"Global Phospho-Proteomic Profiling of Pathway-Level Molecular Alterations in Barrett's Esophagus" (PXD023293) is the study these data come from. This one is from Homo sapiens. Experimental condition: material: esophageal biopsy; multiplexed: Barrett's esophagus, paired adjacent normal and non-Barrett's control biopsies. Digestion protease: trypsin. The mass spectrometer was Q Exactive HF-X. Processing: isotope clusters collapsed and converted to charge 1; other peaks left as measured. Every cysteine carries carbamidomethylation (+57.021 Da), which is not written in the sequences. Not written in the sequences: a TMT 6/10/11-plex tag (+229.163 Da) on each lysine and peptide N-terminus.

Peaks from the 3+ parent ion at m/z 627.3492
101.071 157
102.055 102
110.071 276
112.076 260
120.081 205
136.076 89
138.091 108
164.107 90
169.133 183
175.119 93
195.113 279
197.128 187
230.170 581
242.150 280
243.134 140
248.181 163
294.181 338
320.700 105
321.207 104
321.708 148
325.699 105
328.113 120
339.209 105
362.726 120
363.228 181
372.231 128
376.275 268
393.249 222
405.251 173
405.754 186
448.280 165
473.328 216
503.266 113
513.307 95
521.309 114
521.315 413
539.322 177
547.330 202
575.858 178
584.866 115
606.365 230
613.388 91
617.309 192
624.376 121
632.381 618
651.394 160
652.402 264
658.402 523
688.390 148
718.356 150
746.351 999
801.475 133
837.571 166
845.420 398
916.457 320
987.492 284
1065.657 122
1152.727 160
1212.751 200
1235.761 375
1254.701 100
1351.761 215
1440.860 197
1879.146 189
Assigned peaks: imm Q (101.071) | imm E (102.055) | intact tag (230.170) | y2-H2O (242.150) | y2-NH3 (243.134) | b3 (503.266) | b4 (617.309) | y6 (652.402) | a5 (718.356) | b5 (746.351) | b6 (845.420) | b7 (916.457) | b8 (987.492)
Peptide: GTDNEVAALQPPVVQL 0.90
Formula: C80[13C]4H139N20[15N]O27
Calculated monoisotopic mass: 1879.0254 Da
Intensity explained: 29%
Bond coverage: 7 of 15
From protein: Collagen alpha-1(XVIII) chain (COL18A1, P39060)
Protein positions: 1497-1512
Taxon: Homo sapiens
Cleavage: one end was not made by the enzyme